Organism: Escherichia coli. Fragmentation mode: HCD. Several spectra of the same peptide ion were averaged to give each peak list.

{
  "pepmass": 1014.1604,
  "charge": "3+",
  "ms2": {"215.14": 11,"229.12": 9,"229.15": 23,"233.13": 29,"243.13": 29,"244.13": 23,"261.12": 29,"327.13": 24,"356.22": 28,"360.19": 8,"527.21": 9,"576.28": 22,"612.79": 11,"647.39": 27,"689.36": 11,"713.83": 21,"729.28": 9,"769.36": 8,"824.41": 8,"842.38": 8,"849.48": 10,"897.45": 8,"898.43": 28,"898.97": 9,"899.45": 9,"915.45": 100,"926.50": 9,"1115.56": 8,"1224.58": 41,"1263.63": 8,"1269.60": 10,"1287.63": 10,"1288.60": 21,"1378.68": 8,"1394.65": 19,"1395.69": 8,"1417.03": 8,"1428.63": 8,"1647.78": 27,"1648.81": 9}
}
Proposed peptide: LEIIDN[Deamidated]PN[Deamidated]DAEMAIVLGDSIPNDSALNGK
Conf.: 60%
Peak identities: 915.45 -> y9, 1115.56 -> y11, 1287.63 -> y13, 243.13 -> b2, 356.22 -> b3, 1428.63 -> b13, 897.45 -> y9-H2O, 898.43 -> y9-NH3, 1269.60 -> y13-H2O, 898.97 -> y18-H2O^2, 899.45 -> y18-NH3^2, 215.14 -> a2, 327.13 -> int. PND